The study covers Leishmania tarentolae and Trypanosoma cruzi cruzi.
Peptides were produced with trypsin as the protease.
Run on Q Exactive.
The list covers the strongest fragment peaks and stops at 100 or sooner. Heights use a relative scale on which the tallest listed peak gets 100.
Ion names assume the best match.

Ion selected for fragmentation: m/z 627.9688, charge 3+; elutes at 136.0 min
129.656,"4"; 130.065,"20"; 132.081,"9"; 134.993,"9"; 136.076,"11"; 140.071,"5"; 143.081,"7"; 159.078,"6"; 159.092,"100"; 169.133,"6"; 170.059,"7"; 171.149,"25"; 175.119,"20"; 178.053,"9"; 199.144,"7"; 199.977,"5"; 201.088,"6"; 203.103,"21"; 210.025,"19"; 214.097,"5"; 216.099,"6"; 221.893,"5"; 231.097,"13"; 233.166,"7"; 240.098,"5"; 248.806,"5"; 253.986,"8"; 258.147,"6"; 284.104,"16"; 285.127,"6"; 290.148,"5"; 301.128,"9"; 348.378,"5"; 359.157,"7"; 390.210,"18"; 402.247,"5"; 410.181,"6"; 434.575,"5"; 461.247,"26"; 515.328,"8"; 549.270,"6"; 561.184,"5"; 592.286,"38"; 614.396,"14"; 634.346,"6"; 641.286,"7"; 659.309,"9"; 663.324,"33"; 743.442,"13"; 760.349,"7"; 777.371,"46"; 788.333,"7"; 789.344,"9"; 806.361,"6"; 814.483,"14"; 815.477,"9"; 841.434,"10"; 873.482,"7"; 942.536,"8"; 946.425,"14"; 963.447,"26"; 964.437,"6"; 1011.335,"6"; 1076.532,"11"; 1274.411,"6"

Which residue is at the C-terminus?
Arginine [R].

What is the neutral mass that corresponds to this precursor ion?
The calculation (m/z − 1.00728) × 3 returns 1880.885 Da.

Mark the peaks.
y1 +R 175.119
y3 +SQ 390.210
y4 +A 461.247
y5 +M 592.286
y6 +A 663.324
y7 +N 777.371
y8 +W 963.447
y9 +L 1076.532
b2 +TE 231.097
b3 +Q 359.157
b7 659.309
b8 +F 806.361
y7-NH3 760.349
y8-NH3 946.425
b7-H2O 641.286
b8-NH3 789.344
a2 203.103
internal-SA 159.078
internal-QS 216.099
internal-AAF 290.148
internal-WN 301.128
immonium W 159.092

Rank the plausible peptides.
TEQSAAAFLWNAMASQR [0.99]
Apparently also in the isolation window: AAEKLAAEGVQAEVINLR, charge 3, m/z 628.02; its peaks: b2 143.081, y3 402.247, y4 515.328, y5 614.396, y6 743.442, y7 814.483, y8 942.536